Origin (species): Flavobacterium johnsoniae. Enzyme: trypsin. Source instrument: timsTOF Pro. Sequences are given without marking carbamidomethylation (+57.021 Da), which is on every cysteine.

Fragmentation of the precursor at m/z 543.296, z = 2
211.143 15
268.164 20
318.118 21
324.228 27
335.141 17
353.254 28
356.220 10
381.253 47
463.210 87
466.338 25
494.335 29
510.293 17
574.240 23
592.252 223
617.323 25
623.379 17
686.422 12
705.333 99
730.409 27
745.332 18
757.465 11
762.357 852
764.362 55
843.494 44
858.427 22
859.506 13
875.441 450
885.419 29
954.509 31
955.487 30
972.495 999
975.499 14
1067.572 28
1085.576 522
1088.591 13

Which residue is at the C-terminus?
Arginine, R.

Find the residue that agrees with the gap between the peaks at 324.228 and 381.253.
Difference 57.025, in line with glycine (G) (residue mass 57.021).

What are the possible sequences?
LPIGIEQCR (99%)

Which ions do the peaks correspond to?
{"b(2)": 211.143, "PIG internal": 268.164, "b(3)": 324.228, "a(4)": 353.254, "b(4)": 381.253, "y(3)": 463.210, "a(5)": 466.338, "b(5)": 494.335, "PIGIE internal": 510.293, "y(4)-H2O": 574.240, "y(4)": 592.252, "b(6)": 623.379, "y(5)": 705.333, "y(6)-NH3": 745.332, "y(6)": 762.357, "y(7)-NH3": 858.427, "y(7)": 875.441, "y(8)": 972.495, "prec": 1085.576}
Another precursor seems to contribute: IELITNPSAK/2 at m/z 543.31, with b(3) 356.220, y(6) 617.323, y(7) 730.409, y(8) 843.494